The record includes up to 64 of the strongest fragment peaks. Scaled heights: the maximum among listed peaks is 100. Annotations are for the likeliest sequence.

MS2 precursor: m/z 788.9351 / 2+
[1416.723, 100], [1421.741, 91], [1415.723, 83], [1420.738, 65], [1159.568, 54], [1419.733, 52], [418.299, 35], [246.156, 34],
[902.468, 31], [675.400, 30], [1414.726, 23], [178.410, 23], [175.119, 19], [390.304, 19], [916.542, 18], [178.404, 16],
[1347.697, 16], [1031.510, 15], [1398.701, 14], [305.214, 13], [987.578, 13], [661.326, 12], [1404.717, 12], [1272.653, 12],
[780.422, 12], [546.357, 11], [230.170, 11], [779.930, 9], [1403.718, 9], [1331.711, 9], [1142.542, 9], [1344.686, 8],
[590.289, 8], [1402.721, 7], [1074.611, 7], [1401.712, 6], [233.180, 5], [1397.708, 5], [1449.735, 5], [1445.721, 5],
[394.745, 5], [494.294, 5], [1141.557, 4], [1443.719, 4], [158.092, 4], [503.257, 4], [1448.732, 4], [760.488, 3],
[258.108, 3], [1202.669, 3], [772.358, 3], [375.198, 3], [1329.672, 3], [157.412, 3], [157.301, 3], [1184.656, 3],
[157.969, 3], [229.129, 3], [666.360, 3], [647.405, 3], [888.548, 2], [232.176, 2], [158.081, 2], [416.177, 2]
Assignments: y1 +R 175.119; y2 +A 246.156; y3 +E 375.198; y4 +Q 503.257; y5 +S 590.289; y6 +A 661.326; y8 +LQ 902.468; y9 +E 1031.510; y10 +Q 1159.568; b1 +(tmtpro)-I 418.299; b2 +Q 546.357; b3 +E 675.400; b5 +LQ 916.542; b6 +A 987.578; b7 +S 1074.611; b8 +Q 1202.669; b9 +E 1331.711; y1-NH3 158.092; y2-NH3 229.129; y7-NH3 772.358; y10-H2O 1141.557; y10-NH3 1142.542; b8-H2O 1184.656; a1 390.304; a3 647.405; a5 888.548; parent-H2O++ 779.930; parent-NH3++ 780.422; internal ASQE 416.177; intact tag 305.214
Putative peptide: (tmtpro)-IQELQASQEAR
Match probability: 99%
Modified residues: a TMTpro tag on the N-terminus
Molecular formula: C60[13C]7H114N18[15N]2O23
Calculated monoisotopic mass: 1575.8541 Da
Error: +1.0 ppm
Cleavages seen: 9 of 10
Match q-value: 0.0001
Source protein: Mitotic spindle assembly checkpoint protein MAD1 (MAD1L1, Q9Y6D9)
Protein's organism: Homo sapiens
Measured neutral mass: 1575.856 Da

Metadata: Source organism: Homo sapiens. Enzyme: trypsin. For these measurements the instrument was Orbitrap Fusion Lumos and fragmentation was done by HCD.